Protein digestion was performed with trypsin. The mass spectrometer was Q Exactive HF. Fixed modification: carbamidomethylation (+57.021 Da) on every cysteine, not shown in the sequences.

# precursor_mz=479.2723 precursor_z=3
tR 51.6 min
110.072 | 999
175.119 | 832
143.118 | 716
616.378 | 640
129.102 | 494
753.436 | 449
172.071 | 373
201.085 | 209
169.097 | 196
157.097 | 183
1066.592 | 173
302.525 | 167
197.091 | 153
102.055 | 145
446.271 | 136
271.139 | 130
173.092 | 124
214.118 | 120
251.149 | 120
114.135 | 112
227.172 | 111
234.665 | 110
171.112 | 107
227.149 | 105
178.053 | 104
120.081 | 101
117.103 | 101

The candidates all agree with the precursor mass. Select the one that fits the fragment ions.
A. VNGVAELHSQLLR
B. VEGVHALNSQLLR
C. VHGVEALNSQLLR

The answer is VNGVAELHSQLLR, option A. Ion matches (b and y): 6 for A, 2 for B and 2 for C.

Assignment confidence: confident
Marked peaks:
102.055: immonium E
110.072: immonium H
129.102: internal GV-CO
143.118: internal VA-CO
157.097: internal GV
171.112: internal VA
172.071: internal NG
173.092: internal AE-CO
175.119: y1
197.091: b2-NH3
201.085: internal AE
214.118: b2
251.149: internal LH
271.139: b3
616.378: y5
753.436: y6
1066.592: y9